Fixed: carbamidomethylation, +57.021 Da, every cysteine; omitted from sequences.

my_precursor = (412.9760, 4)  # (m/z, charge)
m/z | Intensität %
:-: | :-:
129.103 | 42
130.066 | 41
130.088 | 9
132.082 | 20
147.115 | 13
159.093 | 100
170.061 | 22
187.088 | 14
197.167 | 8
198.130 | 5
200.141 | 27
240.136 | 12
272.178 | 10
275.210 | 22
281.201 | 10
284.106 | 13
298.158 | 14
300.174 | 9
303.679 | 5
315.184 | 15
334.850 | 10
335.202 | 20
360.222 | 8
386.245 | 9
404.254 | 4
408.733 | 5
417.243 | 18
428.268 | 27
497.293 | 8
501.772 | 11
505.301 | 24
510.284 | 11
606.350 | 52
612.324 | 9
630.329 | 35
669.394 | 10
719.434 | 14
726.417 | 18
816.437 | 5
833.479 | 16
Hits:
  KWISDWNLTTEKK (secure)
Mods: none | Formula: C76H117N19O22 | Theoretical neutral mass: 1647.8621 Da
Peak identities: y1-H2O = 129.103, y1-NH3 = 130.088, y1 = 147.115, imm. W = 159.093, int. WI-CO = 272.178, y2 = 275.210, b2-NH3 = 298.158, int. WI = 300.174, y5²⁺ = 303.679, b2 = 315.184, y6²⁺ = 360.222, y3-H2O = 386.245, y3 = 404.254, y7-NH3²⁺ = 408.733, y7²⁺ = 417.243, b3 = 428.268, b4-H2O = 497.293, y8-NH3²⁺ = 501.772, y4 = 505.301, y8²⁺ = 510.284, y5 = 606.350, b5-H2O = 612.324, b5 = 630.329, y6 = 719.434, y7 = 833.479

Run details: The sample was taken from Homo sapiens. Proteolytic enzyme: trypsin. Which fragmentation method? HCD.